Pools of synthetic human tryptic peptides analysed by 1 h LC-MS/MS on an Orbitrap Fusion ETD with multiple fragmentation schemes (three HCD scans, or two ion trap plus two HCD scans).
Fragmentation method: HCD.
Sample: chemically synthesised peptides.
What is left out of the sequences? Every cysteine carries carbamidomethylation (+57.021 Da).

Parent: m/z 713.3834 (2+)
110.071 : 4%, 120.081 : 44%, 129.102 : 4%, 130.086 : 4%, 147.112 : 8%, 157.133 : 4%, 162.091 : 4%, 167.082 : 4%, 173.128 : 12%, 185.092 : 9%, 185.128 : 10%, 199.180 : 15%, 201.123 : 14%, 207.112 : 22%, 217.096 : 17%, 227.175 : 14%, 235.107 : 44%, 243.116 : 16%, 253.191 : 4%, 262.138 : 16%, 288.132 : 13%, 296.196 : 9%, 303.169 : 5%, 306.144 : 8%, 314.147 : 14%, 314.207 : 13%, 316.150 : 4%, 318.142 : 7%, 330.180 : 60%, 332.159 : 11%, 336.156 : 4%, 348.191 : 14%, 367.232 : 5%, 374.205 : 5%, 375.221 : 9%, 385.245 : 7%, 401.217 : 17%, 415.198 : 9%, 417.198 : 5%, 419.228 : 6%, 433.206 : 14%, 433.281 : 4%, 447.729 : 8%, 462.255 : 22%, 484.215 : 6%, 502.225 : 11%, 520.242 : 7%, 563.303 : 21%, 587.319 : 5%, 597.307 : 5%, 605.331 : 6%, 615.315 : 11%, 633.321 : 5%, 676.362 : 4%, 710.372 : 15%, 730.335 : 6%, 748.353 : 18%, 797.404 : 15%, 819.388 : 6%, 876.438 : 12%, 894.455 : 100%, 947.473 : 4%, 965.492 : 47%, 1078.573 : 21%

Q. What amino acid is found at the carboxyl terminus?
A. Lysine, K.

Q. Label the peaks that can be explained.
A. 147.112 = y1; 262.138 = y2; 375.221 = y3; 462.255 = y4; 563.303 = y5; 710.372 = y6; 797.404 = y7; 894.455 = y8; 447.729 = y8²⁺; 965.492 = y9; 1078.573 = y10; 235.107 = b2; 348.191 = b3; 129.102 = y1-H2O; 130.086 = y1-NH3; 876.438 = y8-H2O; 947.473 = y9-H2O; 217.096 = b2-H2O; 330.180 = b3-H2O; 207.112 = a2; 157.133 = int(LA-CO); 167.082 = int(PS-H2O); 173.128 = int(SI-CO); 185.092 = int(PS); 185.128 = int(LA); 199.180 = int(IL-CO); 201.123 = int(SI); 227.175 = int(IL); 296.196 = int(SIL-H2O); 314.147 = int(PSF-H2O); 314.207 = int(SIL); 316.150 = int(SLD); 318.142 = int(SFT-H2O); 332.159 = int(PSF); 336.156 = int(SFT); 385.245 = int(SILA); 417.198 = int(TSLD); 433.206 = int(PSFT); 520.242 = int(PSFTS); 633.321 = int(PSFTSL); 120.081 = imm F

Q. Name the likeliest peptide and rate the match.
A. FSILAPSFTSLDK, almost certain, 99%

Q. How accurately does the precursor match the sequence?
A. The m/z should be 713.3848 in theory, so the error is -2.0 ppm.